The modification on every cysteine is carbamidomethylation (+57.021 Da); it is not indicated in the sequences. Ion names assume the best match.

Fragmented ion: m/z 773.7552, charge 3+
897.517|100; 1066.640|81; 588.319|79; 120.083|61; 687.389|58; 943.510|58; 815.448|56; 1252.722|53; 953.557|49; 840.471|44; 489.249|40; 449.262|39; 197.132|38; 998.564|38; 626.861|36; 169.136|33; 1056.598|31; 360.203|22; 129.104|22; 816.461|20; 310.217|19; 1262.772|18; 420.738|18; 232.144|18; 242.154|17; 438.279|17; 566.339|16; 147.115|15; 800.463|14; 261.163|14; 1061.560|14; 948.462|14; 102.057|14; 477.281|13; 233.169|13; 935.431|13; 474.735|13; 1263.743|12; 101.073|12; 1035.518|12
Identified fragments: {"y1 +K": 147.115, "y7": 800.463, "y8 +P": 897.517, "y8²⁺": 449.262, "y9 +T": 998.564, "b8": 948.462, "b8²⁺": 474.735, "y1-H2O": 129.104, "a1": 102.057, "immonium F": 120.083}
Assignment: EKM[Oxidation]PEAVFIFLTPPNLSELK
Posterior probability: 0.90
Other contenders: none
PTMs: oxidation on M3
Formula: C108H171N23O31S
Calculated mass: 2318.2232 Da
Backbone bonds with an ion: 5 of 19
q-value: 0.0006
Neutral mass: 2318.244 Da
Order taken from the database: E1-F8, I9-L11, P14-L19
Another precursor seems to contribute: KINNIQEILPVLQQVVEQGR/3 at m/z 773.46, with y2 232.144, y3 360.203, y4 489.249, y5 588.319, y6 687.389, y7 815.448, b7 840.471, y8 943.510, b8 953.557, y9 1056.598, b9 1066.640, y11 1252.722, b11 1262.772

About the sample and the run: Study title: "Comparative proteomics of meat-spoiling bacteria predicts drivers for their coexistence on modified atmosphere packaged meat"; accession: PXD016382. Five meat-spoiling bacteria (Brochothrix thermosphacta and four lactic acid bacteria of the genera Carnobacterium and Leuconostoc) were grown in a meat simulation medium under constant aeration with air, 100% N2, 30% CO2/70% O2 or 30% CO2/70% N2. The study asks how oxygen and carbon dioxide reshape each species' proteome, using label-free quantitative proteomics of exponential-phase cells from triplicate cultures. Conditions of this sample: material: bacterial cells; medium: meat simulation medium; time: exponential growth phase. The enzyme used for digestion was trypsin. Peptides were fragmented with HCD and the spectra were recorded on Q Exactive HF-X.